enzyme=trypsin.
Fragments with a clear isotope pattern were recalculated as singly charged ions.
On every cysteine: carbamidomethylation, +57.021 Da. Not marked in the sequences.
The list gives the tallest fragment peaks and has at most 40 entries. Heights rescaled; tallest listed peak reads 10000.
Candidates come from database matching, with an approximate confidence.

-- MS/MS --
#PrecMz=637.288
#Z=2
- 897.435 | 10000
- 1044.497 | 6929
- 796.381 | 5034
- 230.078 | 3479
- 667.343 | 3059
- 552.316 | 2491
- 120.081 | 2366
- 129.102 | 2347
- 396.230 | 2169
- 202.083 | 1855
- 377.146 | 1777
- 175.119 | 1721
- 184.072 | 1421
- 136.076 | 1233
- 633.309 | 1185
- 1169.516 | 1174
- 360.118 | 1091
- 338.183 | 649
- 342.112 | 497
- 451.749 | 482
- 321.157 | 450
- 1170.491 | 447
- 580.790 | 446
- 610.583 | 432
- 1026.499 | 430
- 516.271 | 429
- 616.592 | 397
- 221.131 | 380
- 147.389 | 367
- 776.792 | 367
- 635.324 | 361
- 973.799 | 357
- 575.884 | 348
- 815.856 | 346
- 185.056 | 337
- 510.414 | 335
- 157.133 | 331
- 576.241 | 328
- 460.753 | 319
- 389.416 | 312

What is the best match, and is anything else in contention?
#1 NDFTEDTIYR (confident, 99%)

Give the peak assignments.
120.081 F immonium, 136.076 Y immonium, 175.119 y1+, 202.083 a2+, 230.078 b2+, 321.157 y2-NH3+, 338.183 y2+, 360.118 b3-NH3+, 377.146 b3+, 552.316 y4+, 667.343 y5+, 796.381 y6+, 897.435 y7+, 1026.499 y8-H2O+, 1044.497 y8+

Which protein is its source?
Acetyl-CoA carboxylase isoform X1 (LOC118280471, A0A9R0E1S2, Spodoptera frugiperda), residues 1387 to 1396 (not unique: other genes encoding it, 1).